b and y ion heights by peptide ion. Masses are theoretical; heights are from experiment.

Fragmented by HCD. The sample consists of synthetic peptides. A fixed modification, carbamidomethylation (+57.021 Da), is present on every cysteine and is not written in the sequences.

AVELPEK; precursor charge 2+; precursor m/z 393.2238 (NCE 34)
(147.113) 23 y1, (171.113) 22 b2, (276.155) 16 y2, (300.155) 3 b3, (373.208) 100 y3, (486.292) 15 y4,
(615.335) 15 y5, (714.403) 2 y6

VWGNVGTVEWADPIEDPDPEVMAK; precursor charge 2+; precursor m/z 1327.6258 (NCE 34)
(147.113) 7 y1, (218.150) 10 y2, (286.155) 19 b2, (343.176) 6 b3, (349.190) 16 y3, (448.259) 15 y4,
(457.219) 24 b4, (556.288) 10 b5, (674.354) 100 y6, (886.434) 62 y8, (1001.461) 7 y9, (1130.503) 5 y10,
(1340.640) 31 y12, (1455.667) 8 y13, (1526.704) 5 y14

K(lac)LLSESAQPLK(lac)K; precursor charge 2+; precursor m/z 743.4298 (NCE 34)
(147.113) 14 y1, (314.207) 52 b2, (347.229) 28 y2, (427.292) 36 b3, (460.313) 2 y3, (514.324) 3 b4,
(530.288) 2 y9++, (557.366) 100 y4, (685.424) 4 y5, (756.461) 9 y6, (801.435) 2 b7, (843.493) 23 y7,
(929.494) 2 b8, (972.536) 17 y8, (1059.568) 52 y9, (1172.652) 55 y10, (1285.736) 11 y11

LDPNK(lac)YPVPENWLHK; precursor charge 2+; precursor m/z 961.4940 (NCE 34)
(147.113) 6 y1, (229.118) 2 b2, (284.172) 16 y2, (326.171) 2 b3, (397.256) 6 y3, (440.214) 6 b4,
(462.240) 2 y7++, (583.335) 4 y4, (613.309) 2 b10++, (640.330) 20 b5, (697.378) 8 y5, (803.393) 17 b6,
(826.421) 2 y6, (847.438) 6 y13++, (923.473) 78 y7, (999.515) 2 b8, (1022.542) 6 y8, (1119.595) 100 y9,
(1282.658) 33 y10, (1482.774) 8 y11

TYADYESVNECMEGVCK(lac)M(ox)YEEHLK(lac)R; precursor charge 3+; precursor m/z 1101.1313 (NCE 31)
(175.119) 33 y1, (265.118) 100 b2, (313.193) 1 y4++, (336.155) 19 b3, (375.235) 15 y2, (442.235) 3 y6++,
(451.182) 39 b4, (488.319) 15 y3, (523.767) 3 y7++, (614.246) 9 b5, (625.378) 14 y4, (697.343) 2 y9++,
(743.288) 8 b6, (754.421) 11 y5, (826.892) 1 y11++, (830.320) 3 b7, (855.403) 1 y12++, (883.463) 10 y6,
(929.389) 2 b8, (1043.432) 1 b9, (1046.526) 13 y7, (1128.434) 1 b18++, (1129.981) 1 y16++, (1172.474) 2 b10,
(1187.003) 13 y17++, (1193.562) 10 y8, (1344.574) 1 y20++, (1393.678) 6 y9, (1483.619) 12 y22++, (1592.588) 1 b13,
(1709.799) 2 y12

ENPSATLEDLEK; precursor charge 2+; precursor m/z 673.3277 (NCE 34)
(147.113) 31 y1, (244.093) 43 b2, (276.155) 23 y2, (389.239) 34 y3, (504.266) 33 y4, (551.785) 91 y10++,
(633.309) 41 y5, (713.346) 5 b7, (746.393) 53 y6, (847.441) 86 y7, (918.478) 79 y8, (1005.510) 96 y9,
(1102.563) 100 y10